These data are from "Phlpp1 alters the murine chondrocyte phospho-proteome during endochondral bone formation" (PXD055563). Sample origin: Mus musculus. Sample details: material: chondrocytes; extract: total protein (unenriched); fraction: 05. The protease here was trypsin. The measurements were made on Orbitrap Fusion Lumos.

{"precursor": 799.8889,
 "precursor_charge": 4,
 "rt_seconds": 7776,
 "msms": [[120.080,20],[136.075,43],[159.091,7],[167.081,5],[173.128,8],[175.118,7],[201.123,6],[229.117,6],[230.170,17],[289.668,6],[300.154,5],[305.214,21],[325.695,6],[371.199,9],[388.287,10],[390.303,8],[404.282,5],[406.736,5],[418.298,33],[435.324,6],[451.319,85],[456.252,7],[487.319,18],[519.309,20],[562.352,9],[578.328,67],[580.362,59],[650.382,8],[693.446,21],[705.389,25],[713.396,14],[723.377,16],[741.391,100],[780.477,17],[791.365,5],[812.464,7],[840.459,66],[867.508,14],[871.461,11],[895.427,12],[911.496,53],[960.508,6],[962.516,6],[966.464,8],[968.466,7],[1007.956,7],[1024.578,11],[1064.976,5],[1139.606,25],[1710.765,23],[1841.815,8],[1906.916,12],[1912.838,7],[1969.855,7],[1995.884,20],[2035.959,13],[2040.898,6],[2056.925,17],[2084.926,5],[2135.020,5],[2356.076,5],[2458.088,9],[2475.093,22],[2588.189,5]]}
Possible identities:
  [TMTpro]-LC[Carbamidomethyl]YVALDFEQEMATAASSSSLEK[TMTpro] with a calcium ion in place of two protons (+37.947 Da); the site is not settled, probability 90%
Peak annotations: b3 at 741.391; y1 at 451.319; b2 at 578.328; b4 at 840.459; y2 at 580.362; b5 at 911.496; immonium Y at 136.075; b1 at 418.298; b7 at 1139.606; b11 at 1710.765; intact tag at 305.214; y3 at 693.446; immonium F at 120.080; b14-18 at 1995.884; a15 at 2056.925; y4 at 780.477; b3-18 at 723.377; a3 at 713.396; y5 at 867.508; b6 at 1024.578; y2-18 at 562.352; a1 at 390.303; int SL-28 at 173.128; b12 at 1841.815; b13 at 1912.838; a4 at 812.464; int SL at 201.123; int LD at 229.117; y16-17 at 2040.898; b15 at 2084.926; int ALD at 300.154